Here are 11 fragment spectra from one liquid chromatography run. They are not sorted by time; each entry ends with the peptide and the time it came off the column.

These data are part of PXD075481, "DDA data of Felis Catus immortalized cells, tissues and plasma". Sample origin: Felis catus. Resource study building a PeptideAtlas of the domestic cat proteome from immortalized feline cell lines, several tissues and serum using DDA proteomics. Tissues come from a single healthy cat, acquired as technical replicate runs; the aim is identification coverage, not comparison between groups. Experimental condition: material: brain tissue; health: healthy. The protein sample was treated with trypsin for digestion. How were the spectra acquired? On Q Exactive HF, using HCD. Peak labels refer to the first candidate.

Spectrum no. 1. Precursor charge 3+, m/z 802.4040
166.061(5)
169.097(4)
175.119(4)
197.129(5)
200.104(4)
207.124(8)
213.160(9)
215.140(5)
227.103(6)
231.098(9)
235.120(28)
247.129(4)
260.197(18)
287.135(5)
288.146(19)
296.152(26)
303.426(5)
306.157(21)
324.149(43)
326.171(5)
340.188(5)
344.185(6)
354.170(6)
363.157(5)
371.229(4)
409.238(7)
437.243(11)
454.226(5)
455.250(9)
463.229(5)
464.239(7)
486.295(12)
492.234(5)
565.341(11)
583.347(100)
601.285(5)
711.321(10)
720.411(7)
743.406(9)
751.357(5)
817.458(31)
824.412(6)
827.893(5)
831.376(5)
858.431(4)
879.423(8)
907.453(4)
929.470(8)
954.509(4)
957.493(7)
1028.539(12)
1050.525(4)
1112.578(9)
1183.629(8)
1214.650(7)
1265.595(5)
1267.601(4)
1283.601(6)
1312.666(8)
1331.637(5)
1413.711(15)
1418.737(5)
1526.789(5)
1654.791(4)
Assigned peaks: 583.35 y5, 324.15 int(HW), 817.46 y7, 235.12 int(PH), 296.15 int(HW-CO), 306.16 b3, 288.15 b3-H2O, 260.20 y2, 1413.71 y13, 486.30 y4, 437.24 int(PPEI), 565.34 y5-H2O, 1112.58 y10, 231.10 int(TE), 879.42 b8, 1183.63 y11, 207.12 int(PH-CO), 1312.67 y12, 720.41 y6, 957.49 y18 2+, 409.24 y7 2+, 464.24 a4, 344.19 int(LTE), 227.10 int(PE), 215.14 int(LT), 1526.79 y14, 326.17 int(LTE-H2O), 751.36 b7, 492.23 b4, 197.13 int(LT-H2O), 340.19 int(PEI), 287.14 int(SAQ), 169.10 b2, 200.10 int(AQ), 954.51 y8, 371.23 y3-H2O, 1050.53 y19 2+
Best hit: APHWTSAQLTEASAHPHPPEIK
Probability: 99%
Probably mixed in: GKGFSVVADTPELQR/2 at m/z 802.42, with 175.12 y1, 743.41 y6, 858.43 y7, 929.47 y8, 1028.54 y9, 1418.74 y13
RT (min): 50.1

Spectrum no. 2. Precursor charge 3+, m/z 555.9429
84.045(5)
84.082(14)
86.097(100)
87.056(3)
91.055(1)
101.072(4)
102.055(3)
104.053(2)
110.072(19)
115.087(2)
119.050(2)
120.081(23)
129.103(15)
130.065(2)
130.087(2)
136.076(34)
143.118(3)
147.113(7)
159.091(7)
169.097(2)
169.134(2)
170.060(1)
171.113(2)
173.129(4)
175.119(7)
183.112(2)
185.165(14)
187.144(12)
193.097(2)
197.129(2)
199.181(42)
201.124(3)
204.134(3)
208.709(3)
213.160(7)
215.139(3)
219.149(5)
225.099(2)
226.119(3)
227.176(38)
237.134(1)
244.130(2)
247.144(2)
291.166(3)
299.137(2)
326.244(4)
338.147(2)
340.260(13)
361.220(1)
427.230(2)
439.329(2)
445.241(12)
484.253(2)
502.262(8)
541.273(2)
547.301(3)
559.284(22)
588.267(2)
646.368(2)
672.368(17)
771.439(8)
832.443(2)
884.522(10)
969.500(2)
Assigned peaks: 86.10 imm L/I, 110.07 imm H, 187.14 a2, 175.12 y1, 159.09 imm W, 84.05 imm E-H2O, 547.30 y4, 102.06 imm E, 215.14 b2, 832.44 y6, 969.50 y7, 646.37 y5, 197.13 b2-H2O, 361.22 y3
Best hit: TLEEHSHWVWSVR
Probability: 99%
Probably mixed in: IILVIGGPGSGK/2 at m/z 555.85, with 147.11 y1, 204.13 y2, 227.18 b2, 291.17 y3, 340.26 b3, 439.33 b4, 445.24 y5, 502.26 y6, 559.28 y7, 672.37 y8, 771.44 y9, 884.52 y10
RT (min): 55.6

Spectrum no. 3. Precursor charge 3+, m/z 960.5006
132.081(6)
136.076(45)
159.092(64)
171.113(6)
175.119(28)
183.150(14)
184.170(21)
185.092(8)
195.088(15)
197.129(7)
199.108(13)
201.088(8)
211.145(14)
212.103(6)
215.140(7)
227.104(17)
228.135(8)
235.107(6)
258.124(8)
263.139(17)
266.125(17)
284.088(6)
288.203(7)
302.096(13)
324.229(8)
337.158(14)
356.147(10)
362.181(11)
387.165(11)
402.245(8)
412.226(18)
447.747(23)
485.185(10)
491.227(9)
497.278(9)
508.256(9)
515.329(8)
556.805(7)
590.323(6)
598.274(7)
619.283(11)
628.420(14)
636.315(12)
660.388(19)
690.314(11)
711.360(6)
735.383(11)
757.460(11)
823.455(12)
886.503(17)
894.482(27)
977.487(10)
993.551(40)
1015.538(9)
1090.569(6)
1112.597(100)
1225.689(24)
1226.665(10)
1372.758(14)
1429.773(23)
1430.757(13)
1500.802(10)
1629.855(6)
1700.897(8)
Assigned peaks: 1112.60 y9, 159.09 imm W, 136.08 imm Y, 993.55 b10, 175.12 y1, 894.48 b9, 1225.69 y10, 1429.77 y12, 447.75 b9 2+, 660.39 b7, 412.23 b8 2+, 886.50 y7, 266.13 b3, 227.10 int(PE), 195.09 b2, 211.15 int(PI), 183.15 int(PI-CO), 337.16 b4, 1372.76 y11, 628.42 y5, 199.11 int(PE-CO), 823.46 b8, 757.46 y6, 387.17 int(WAE), 485.19 int(PEEE), 356.15 int(PEE), 1500.80 y13, 1015.54 y8, 497.28 b10 2+, 402.25 y3, 515.33 y4, 258.12 int(WA), 228.14 int(LN), 1700.90 y15, 324.23 int(PIL), 201.09 int(AE), 598.27 int(PEEEL), 288.20 y2, 556.81 y9 2+, 1629.86 y14, 590.32 b11 2+, 711.36 int(PEEELL), 235.11 int(YA), 171.11 int(AV)
Best hit: GHAAPILYAVWAEAGFLPEEELLNLR
Probability: 99%
RT (min): 171.7

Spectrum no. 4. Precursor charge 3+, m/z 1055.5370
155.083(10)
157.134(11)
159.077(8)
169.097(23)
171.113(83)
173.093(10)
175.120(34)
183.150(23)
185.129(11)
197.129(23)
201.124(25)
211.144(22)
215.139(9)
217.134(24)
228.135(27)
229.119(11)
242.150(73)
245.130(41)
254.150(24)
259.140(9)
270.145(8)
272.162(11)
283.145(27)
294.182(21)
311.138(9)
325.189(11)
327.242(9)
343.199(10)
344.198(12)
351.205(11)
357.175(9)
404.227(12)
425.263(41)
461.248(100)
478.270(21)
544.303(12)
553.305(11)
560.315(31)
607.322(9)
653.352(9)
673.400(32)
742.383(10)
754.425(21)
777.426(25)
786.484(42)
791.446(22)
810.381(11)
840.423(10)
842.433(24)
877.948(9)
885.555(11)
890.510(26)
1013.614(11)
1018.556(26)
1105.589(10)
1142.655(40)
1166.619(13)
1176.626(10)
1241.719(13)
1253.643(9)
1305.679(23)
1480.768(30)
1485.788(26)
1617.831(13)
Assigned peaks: 461.25 y5, 786.48 y8, 1142.66 y11, 175.12 y1, 673.40 y7, 560.32 y6, 1018.56 b10, 1485.79 y14, 890.51 b9, 777.43 b8, 254.15 b3, 197.13 b2, 1305.68 b13, 1241.72 y12, 404.23 y4, 1013.61 y10, 885.56 y9, 325.19 int(PVQ), 351.21 b4, 1176.63 b12, 1105.59 b11, 259.14 y2-NH3, 607.32 int(PGPVQQ), 357.18 int(VEQ)
Best hit: VPGPVQQALQSAEM[Oxidation]NLDEVEQVILVGGATR
Probability: 98%
Probably mixed in: YFTDLFDYLPLTALVDGQIFC[Carbamidomethyl]LHGGLSPSIDTLDHIR/4 at m/z 1056.53, with 311.14 b2, 425.26 y3, 754.43 y6, 1166.62 y10, 1253.64 y11, 1480.77 y14, 1617.83 y15
RT (min): 198.2

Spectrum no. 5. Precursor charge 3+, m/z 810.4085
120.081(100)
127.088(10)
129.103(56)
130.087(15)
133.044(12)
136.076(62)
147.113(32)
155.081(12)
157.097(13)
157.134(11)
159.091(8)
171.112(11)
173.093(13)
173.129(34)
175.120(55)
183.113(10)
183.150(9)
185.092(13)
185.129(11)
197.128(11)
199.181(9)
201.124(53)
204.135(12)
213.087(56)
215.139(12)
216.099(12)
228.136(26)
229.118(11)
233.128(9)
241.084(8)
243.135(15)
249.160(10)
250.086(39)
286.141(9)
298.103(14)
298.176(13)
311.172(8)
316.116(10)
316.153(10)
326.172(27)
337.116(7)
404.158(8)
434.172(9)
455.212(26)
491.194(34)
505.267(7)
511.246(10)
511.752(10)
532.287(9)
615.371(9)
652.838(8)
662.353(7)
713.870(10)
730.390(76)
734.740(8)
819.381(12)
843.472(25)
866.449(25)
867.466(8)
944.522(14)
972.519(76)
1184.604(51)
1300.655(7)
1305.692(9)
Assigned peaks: 120.08 imm F, 972.52 b8, 730.39 b6, 1184.60 b10, 250.09 y2, 491.19 y5, 326.17 int(PDI), 455.21 int(DIEP), 843.47 b7, 944.52 a8, 133.04 imm C(cam), 819.38 y8, 713.87 b12 2+, 615.37 b5, 434.17 y4, 337.12 y3
Best hit: RFPTIDIEPDIEALLSQGPSC[Carbamidomethyl]A
Probability: 99%
RT (min): 145.3

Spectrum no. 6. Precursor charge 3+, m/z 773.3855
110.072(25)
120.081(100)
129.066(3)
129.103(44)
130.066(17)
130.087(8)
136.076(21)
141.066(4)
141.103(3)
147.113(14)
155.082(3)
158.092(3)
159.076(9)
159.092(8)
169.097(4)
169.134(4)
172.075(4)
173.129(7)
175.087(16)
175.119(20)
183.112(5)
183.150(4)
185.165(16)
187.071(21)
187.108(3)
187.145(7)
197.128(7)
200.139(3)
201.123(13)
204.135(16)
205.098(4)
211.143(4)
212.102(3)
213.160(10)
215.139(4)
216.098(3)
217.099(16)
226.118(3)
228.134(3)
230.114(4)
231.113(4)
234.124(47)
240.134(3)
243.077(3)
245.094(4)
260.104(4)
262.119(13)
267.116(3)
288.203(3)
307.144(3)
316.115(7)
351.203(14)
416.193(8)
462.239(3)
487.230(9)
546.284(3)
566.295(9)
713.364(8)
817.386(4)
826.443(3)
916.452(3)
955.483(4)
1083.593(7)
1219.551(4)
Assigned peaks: 120.08 imm F, 234.12 a2, 129.10 y1-H2O, 204.14 y2, 351.20 y3, 147.11 y1, 262.12 b2, 566.30 y5, 130.09 y1-NH3, 713.36 y6, 316.12 int(GEE), 1083.59 y9, 955.48 y8, 245.09 b2-NH3, 462.24 y4-NH3, 240.13 y4 2+, 826.44 y7, 187.11 y2-NH3
Best hit: NFGEEVDDESLKELFSQFGK
Probability: 90%
RT (min): 121.0

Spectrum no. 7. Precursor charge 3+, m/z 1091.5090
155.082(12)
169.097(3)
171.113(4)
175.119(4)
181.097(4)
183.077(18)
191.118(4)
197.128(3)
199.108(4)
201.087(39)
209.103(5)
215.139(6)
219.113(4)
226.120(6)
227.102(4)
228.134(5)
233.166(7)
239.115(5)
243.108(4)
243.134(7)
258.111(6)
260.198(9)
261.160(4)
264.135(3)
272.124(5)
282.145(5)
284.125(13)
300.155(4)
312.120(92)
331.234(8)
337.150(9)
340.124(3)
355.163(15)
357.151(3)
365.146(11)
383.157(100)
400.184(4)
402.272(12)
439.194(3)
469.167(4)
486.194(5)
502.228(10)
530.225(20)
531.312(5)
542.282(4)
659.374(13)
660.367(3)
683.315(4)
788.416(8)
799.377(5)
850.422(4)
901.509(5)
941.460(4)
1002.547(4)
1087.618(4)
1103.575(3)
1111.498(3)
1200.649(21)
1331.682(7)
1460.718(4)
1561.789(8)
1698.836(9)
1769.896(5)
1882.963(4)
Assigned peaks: 383.16 b4, 312.12 b3, 201.09 int(AE), 1200.65 y12, 530.23 b5, 183.08 b2, 355.16 a4, 284.13 a3, 659.37 y7, 402.27 y4, 155.08 a2, 365.15 b4-H2O, 502.23 a5, 260.20 y2, 1698.84 y16, 331.23 y3, 1561.79 y15, 788.42 y8, 233.17 int(FL-CO), 243.13 int(LE), 1331.68 y13, 215.14 int(TL), 258.11 int(QE), 901.51 y9, 239.12 int(HT), 228.13 int(LN), 282.15 int(PTT-H2O), 209.10 int(AH), 531.31 y5, 272.12 int(AEA), 486.19 int(NNQE), 300.16 int(PTT), 219.11 int(AF), 1882.96 y18, 171.11 int(PT-CO), 542.28 int(PTTLE), 191.12 int(AF-CO), 243.11 int(NQ), 1002.55 y10, 181.10 int(PT-H2O), 199.11 int(PT), 261.16 int(FL), 357.15 int(NNQ), 197.13 int(TL-H2O), 439.19 int(AHTE)
Best hit: [Gln->pyro-Glu]-QAEAFLNNQEYVLAHTEMPTTLEGAEAAIK
Probability: 90%
RT (min): 132.4

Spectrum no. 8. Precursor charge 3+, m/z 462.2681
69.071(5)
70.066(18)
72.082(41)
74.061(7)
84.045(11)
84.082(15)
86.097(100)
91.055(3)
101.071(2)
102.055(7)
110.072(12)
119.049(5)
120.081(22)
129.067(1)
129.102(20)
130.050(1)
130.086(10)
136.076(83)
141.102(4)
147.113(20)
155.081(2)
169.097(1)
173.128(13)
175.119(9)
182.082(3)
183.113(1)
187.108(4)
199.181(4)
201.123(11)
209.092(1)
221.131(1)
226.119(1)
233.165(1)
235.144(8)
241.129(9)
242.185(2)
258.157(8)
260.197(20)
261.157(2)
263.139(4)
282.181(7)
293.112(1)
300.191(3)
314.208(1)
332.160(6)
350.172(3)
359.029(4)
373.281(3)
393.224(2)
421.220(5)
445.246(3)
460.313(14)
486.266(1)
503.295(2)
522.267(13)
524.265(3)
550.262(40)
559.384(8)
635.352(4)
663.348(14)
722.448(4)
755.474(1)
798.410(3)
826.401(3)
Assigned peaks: 86.10 imm L/I, 136.08 imm Y, 72.08 imm V, 550.26 b4, 260.20 y2, 129.10 y1-H2O, 147.11 y1, 84.08 imm K-NH3, 663.35 b5, 460.31 y4, 522.27 a4, 173.13 int(SI-CO), 201.12 int(SI), 84.05 imm E-H2O, 130.09 y1-NH3, 241.13 b2-NH3, 559.38 y5, 258.16 b2, 235.14 int(YV-CO), 102.06 imm E, 282.18 int(VSI-H2O), 74.06 y1 2+, 332.16 int(YVS-H2O), 421.22 b3, 263.14 int(YV), 635.35 a5, 722.45 y6, 187.11 int(VS), 373.28 y3, 350.17 int(YVS), 300.19 int(VSI), 242.19 y2-H2O, 393.22 a3, 314.21 int(SIL), 169.10 int(VS-H2O), 293.11 int(YE), 183.11 int(SI-H2O)
Best hit: TRYEIYVSILK
Probability: 99%
RT (min): 68.5

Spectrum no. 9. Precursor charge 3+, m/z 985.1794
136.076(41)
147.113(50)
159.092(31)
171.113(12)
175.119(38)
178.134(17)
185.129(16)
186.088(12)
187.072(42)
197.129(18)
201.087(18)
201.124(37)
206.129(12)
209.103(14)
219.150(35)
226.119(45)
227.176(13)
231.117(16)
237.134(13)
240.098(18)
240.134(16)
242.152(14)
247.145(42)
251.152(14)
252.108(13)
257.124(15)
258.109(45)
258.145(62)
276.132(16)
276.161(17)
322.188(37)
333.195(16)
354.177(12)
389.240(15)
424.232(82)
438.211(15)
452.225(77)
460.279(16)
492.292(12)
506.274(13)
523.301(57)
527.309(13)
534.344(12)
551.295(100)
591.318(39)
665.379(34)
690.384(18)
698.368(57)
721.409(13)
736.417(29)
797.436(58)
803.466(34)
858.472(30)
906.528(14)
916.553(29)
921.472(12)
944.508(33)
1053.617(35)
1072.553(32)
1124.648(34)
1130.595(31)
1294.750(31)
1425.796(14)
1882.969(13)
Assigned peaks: 551.30 b5, 424.23 a4, 452.23 b4, 258.15 y2-H2O, 797.44 b7, 523.30 a5, 698.37 b6, 147.11 y1, 258.11 int(AGE), 187.07 int(GE), 247.15 int(VF), 591.32 y5, 322.19 int(IAH), 201.12 b2, 1053.62 y9, 219.15 int(VF-CO), 803.47 y7, 1124.65 y10, 944.51 b8, 1072.55 b9, 1294.75 y12, 916.55 y8, 201.09 int(EA), 240.10 int(AGE-H2O), 690.38 y6, 276.16 y2, 231.12 int(VM), 460.28 y4, 185.13 int(IA), 438.21 int(SNHV), 257.12 int(QGA), 389.24 y3, 1425.80 y13, 209.10 int(AH), 251.15 int(HL), 242.15 int(GIA), 252.11 int(NH), 227.18 int(LL), 527.31 y9 2+, 237.13 int(HV), 186.09 int(QG), 171.11 int(GI)
Best hit: LSNHVFVFQGAGEAAMGIAHLLVMALEK
Probability: 99%
RT (min): 201.0

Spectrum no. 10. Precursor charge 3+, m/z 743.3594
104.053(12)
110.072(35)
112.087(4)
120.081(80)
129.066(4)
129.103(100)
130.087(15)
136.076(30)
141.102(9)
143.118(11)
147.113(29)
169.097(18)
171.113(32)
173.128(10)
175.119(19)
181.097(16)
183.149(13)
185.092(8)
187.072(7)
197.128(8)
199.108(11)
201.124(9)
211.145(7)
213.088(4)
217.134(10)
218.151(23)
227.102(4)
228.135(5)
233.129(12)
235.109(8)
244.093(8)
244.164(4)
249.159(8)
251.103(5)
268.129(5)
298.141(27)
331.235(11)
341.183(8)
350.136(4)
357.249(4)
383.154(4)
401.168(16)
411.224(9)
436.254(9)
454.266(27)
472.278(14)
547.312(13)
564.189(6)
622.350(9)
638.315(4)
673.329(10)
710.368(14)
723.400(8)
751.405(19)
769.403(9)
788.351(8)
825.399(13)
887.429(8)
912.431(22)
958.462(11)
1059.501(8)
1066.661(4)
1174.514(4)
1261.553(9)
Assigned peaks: 129.10 y1-H2O, 120.08 imm F, 171.11 int(PT-CO), 136.08 imm Y, 147.11 y1, 454.27 b4-H2O, 298.14 int(PAE), 218.15 y2, 912.43 y8, 751.41 b7-H2O, 169.10 int(PA), 401.17 int(PTSD), 181.10 int(PT-H2O), 130.09 y1-NH3, 710.37 y6, 472.28 b4, 547.31 y5, 183.15 int(LP-CO), 825.40 y7, 199.11 int(PT), 331.24 y3, 622.35 b6-H2O, 141.10 int(PA-CO), 201.12 y2-NH3, 1261.55 y11, 411.22 int(LPAE), 769.40 b7, 1059.50 y9, 235.11 int(FS), 341.18 b3-H2O, 211.15 int(LP), 251.10 int(YS), 1174.51 y10, 350.14 int(SDF), 213.09 b2-H2O, 227.10 int(EP)
Best hit: ETKLPAEPTSDFSDYSEIAK
Probability: 99%
RT (min): 65.2

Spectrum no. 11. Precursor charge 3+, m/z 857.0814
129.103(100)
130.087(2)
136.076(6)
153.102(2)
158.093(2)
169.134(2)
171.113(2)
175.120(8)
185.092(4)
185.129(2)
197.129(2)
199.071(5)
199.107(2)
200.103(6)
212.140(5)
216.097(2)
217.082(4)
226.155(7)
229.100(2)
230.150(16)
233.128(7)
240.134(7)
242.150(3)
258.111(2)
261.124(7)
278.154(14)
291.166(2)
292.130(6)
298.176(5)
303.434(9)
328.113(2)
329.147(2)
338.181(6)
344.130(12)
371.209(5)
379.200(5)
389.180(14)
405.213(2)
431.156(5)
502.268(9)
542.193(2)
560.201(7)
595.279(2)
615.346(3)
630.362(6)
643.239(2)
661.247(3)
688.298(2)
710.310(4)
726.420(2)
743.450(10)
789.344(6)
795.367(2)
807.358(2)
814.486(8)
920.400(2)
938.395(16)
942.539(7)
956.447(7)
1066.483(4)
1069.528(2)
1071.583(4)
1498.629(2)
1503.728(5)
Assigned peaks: 938.40 y8, 278.15 y2, 389.18 int(PYQ), 344.13 int(PMD), 743.45 b6, 502.27 int(PYQL), 814.49 b7, 560.20 int(PMDSE), 261.12 y2-NH3, 942.54 b8, 226.16 b2, 136.08 imm Y, 630.36 b5, 379.20 y3, 371.21 b3-H2O, 431.16 int(PMDS), 1503.73 b13, 1066.48 y9, 710.31 y6, 1071.58 b9, 615.35 int(PYQLI), 661.25 int(PMDSET), 595.28 y5, 405.21 int(YQL), 329.15 int(AQE), 920.40 y8-H2O, 1498.63 y13, 726.42 b6-NH3
Best hit: KPYQLIAQESESEKPMDSETKM
Probability: 99%
RT (min): 49.9